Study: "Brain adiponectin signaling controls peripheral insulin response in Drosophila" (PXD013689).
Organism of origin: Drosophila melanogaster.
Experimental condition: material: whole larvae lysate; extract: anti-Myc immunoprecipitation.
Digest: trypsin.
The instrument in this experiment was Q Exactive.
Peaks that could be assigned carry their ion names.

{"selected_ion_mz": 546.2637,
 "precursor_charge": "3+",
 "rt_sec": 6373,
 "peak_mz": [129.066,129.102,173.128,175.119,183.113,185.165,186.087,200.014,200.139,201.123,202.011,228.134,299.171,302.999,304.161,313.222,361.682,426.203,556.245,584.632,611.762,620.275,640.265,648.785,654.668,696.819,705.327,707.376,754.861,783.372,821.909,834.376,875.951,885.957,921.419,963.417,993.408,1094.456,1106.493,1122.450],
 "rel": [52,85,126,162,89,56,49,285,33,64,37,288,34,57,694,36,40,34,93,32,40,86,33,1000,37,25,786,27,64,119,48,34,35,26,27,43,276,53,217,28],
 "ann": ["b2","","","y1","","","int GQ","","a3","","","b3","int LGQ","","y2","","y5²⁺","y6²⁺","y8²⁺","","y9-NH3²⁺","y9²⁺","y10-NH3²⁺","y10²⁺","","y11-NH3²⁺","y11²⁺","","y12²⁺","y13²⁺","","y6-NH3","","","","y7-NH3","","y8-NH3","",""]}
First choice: AGVLGQMEEFRDER
Reliability: 99%
Precursor error: +1.1 ppm | Share of listed intensity explained: 70% | Bond coverage: 10 of 13 | Precursor neutral mass: 1635.769 Da | Stretches of unproven order: M7-E8, F10-D12